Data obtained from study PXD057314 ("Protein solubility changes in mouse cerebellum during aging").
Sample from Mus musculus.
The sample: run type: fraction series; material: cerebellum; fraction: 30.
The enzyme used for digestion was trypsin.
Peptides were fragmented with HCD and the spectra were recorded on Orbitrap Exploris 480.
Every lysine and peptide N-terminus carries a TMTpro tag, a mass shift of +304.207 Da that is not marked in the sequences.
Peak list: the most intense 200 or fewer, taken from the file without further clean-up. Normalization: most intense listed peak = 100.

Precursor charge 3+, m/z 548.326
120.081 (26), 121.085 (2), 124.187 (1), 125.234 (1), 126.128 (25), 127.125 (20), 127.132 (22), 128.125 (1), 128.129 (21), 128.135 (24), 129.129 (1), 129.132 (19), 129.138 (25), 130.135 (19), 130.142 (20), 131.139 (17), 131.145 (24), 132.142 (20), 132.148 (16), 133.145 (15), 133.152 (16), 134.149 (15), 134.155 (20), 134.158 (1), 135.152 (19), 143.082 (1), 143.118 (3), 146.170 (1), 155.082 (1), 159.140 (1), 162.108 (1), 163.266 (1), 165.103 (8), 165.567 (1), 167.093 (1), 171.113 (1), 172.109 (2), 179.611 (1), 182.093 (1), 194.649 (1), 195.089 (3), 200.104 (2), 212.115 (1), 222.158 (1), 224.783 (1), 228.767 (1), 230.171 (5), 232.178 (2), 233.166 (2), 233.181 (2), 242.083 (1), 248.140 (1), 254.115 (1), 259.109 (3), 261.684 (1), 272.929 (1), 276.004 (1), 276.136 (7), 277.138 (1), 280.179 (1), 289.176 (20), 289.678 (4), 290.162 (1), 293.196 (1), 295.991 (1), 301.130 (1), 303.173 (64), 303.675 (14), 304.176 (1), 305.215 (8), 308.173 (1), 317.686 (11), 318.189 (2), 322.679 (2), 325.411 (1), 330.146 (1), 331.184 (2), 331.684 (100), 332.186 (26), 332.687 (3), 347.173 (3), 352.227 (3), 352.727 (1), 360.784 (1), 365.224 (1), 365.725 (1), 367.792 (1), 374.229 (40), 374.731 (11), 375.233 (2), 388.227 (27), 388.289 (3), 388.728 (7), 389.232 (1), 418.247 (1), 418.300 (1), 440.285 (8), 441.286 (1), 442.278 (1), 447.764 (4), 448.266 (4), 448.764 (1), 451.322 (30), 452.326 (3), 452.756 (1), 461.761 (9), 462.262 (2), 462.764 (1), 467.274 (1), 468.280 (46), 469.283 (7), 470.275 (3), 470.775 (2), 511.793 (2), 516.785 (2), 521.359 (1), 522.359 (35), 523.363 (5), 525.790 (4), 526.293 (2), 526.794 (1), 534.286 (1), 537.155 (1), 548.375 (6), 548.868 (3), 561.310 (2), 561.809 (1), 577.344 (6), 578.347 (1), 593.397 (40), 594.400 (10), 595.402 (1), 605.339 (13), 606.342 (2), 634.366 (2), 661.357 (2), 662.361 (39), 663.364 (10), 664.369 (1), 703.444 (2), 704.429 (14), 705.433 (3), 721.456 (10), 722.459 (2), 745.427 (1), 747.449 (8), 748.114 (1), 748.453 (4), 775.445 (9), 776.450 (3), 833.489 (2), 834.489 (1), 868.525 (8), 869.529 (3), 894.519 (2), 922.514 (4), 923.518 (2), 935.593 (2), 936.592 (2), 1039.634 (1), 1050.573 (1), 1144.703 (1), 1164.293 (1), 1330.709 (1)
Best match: YHGIFQAAK (very high, 99%)
Theoretical neutral mass: 1641.9488 Da
Explained intensity: 84%
Bond coverage: 8 of 8
Neutral mass: 1641.956 Da
Stretches of unproven order: none
Peak labels: 451.322 -> y(1) | 522.359 -> y(2) | 261.684 -> y(2)(2+) | 593.397 -> y(3) | 721.456 -> y(4) | 868.525 -> y(5) | 468.280 -> b(1) | 605.339 -> b(2) | 303.173 -> b(2)(2+) | 662.361 -> b(3) | 331.684 -> b(3)(2+) | 775.445 -> b(4) | 388.227 -> b(4)(2+) | 922.514 -> b(5) | 461.761 -> b(5)(2+) | 1050.573 -> b(6) | 525.790 -> b(6)(2+) | 561.310 -> b(7)(2+) | 703.444 -> y(4)-H2O | 704.429 -> y(4)-NH3 | 322.679 -> b(3)-H2O(2+) | 452.756 -> b(5)-H2O(2+) | 516.785 -> b(6)-H2O(2+) | 440.285 -> a(1) | 577.344 -> a(2) | 634.366 -> a(3) | 747.449 -> a(4) | 894.519 -> a(5) | 143.082 -> int(AA) | 143.118 -> int(GI-CO) | 167.093 -> int(HG-CO) | 171.113 -> int(GI) | 172.109 -> int(QA-CO) | 195.089 -> int(HG) | 200.104 -> int(QA) | 248.140 -> int(FQ-CO) | 276.136 -> int(FQ) | 308.173 -> int(HGI) | 347.173 -> int(FQA) | 120.081 -> immonium F | 305.215 -> whole tag | 126.128 -> tag reporter | 127.125 -> tag reporter | 127.132 -> tag reporter | 128.125 -> tag reporter | 128.129 -> tag reporter | 128.135 -> tag reporter | 129.129 -> tag reporter | 129.132 -> tag reporter | 129.138 -> tag reporter | 130.135 -> tag reporter | 130.142 -> tag reporter | 131.139 -> tag reporter | 131.145 -> tag reporter | 132.142 -> tag reporter | 132.148 -> tag reporter | 133.145 -> tag reporter | 133.152 -> tag reporter | 134.149 -> tag reporter | 134.155 -> tag reporter | 134.158 -> tag reporter | 135.152 -> tag reporter | 121.085 -> immonium F 13C | 277.138 -> int(FQ) 13C | 303.675 -> b(2)(2+) 13C | 304.176 -> b(2)(2+) 13C2 | 332.186 -> b(3)(2+) 13C | 332.687 -> b(3)(2+) 13C2 | 388.728 -> b(4)(2+) 13C | 389.232 -> b(4)(2+) 13C2 | 441.286 -> a(1) 13C | 452.326 -> y(1) 13C | 462.262 -> b(5)(2+) 13C | 462.764 -> b(5)(2+) 13C2 | 469.283 -> b(1) 13C | 523.363 -> y(2) 13C | 526.293 -> b(6)(2+) 13C | 526.794 -> b(6)(2+) 13C2 | 561.809 -> b(7)(2+) 13C | 578.347 -> a(2) 13C | 594.400 -> y(3) 13C | 595.402 -> y(3) 13C2 | 606.342 -> b(2) 13C | 663.364 -> b(3) 13C | 664.369 -> b(3) 13C2 | 705.433 -> y(4)-NH3 13C | 722.459 -> y(4) 13C | 748.453 -> a(4) 13C | 776.450 -> b(4) 13C | 869.529 -> y(5) 13C | 923.518 -> b(5) 13C